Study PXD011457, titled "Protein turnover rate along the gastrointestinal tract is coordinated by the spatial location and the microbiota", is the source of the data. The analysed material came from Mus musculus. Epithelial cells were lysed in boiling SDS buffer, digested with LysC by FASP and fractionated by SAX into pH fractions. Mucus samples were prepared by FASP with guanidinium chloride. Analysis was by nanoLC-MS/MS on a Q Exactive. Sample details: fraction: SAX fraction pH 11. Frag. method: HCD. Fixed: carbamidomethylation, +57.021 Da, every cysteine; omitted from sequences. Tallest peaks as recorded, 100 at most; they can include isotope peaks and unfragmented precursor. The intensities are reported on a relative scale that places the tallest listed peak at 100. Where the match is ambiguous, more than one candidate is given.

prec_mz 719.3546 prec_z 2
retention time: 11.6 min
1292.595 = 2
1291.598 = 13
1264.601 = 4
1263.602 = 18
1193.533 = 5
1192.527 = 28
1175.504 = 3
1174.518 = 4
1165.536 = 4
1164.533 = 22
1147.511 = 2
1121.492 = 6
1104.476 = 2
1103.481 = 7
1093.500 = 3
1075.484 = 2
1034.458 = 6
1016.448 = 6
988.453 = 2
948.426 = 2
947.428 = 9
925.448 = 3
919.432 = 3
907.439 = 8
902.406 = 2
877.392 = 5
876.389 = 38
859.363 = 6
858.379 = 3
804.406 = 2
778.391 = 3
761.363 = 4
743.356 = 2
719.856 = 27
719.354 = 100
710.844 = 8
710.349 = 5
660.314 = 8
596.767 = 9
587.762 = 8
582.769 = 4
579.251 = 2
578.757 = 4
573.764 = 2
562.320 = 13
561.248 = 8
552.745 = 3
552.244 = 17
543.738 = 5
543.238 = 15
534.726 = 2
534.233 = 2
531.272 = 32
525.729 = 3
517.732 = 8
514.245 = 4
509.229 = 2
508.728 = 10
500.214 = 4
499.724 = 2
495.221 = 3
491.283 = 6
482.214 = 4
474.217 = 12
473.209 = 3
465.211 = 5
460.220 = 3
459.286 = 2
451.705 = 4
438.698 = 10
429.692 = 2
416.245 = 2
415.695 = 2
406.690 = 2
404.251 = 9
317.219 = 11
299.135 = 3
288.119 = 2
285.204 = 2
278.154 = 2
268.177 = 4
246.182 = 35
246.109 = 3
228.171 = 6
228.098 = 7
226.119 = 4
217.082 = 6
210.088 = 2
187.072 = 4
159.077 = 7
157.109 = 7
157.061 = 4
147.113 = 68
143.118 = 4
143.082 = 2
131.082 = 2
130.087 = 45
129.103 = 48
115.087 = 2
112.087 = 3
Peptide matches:
  RKMDETDASSAVK	0.99
PTMs: none
Elemental formula: C57H100N18O23S
Calculated monoisotopic mass: 1436.6929 Da
Error: +1.2 ppm
Intensity explained: 87%
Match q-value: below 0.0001
Species: Mus musculus
Precursor neutral mass: 1436.695 Da
Fragment assignments: 719.35 (precursor^2), 147.11 (y1), 129.10 (y1-H2O), 130.09 (y1-NH3), 876.39 (b7), 246.18 (y2), 531.27 (b4), 1192.53 (b11), 719.86 (precursor^2+i), 1164.53 (a11), 1263.60 (a12), 552.24 (b10-H2O^2), 562.32 (y6), 1291.60 (b12), 474.22 (b8^2), 317.22 (y3), 438.70 (b7^2), 508.73 (b9-H2O^2), 947.43 (b8), 404.25 (y4), 596.77 (b11^2), 561.25 (b10^2), 710.84 (precursor-NH3^2), 587.76 (b11-H2O^2), 517.73 (b9^2), 907.44 (y9), 660.31 (b5), 228.10 (internal-ASS-H2O), 159.08 (internal-AS), 1103.48 (b10-H2O), 1016.45 (b9-H2O), 1121.49 (b10), 217.08 (internal-TD), 491.28 (y5), 228.17 (y2-H2O), 859.36 (b7-NH3), 1034.46 (b9), 877.39 (b7+i), 710.35 (precursor-H2O^2), 1193.53 (b11+i), 465.21 (b8-H2O^2), 514.25 (b4-NH3), 1174.52 (b11-H2O), 761.36 (b6), 1165.54 (a11+i), 187.07 (internal-DA), 1264.60 (a12+i), 268.18 (b2-NH3), 778.39 (y8), 552.75 (b10-H2O^2+i), 246.11 (internal-ASS), 858.38 (b7-H2O), 112.09 (imm. R-NH3), 1175.50 (b11-NH3), 919.43 (a8), 1093.50 (a10), 1292.60 (b12+i), 416.25 (b3), 285.20 (b2), 288.12 (internal-TDA), 131.08 (internal-AS-CO), 1104.48 (b10-H2O+i), 429.69 (b7-H2O^2), 743.36 (b6-H2O), 948.43 (b8+i), 509.23 (b9-H2O^2+i)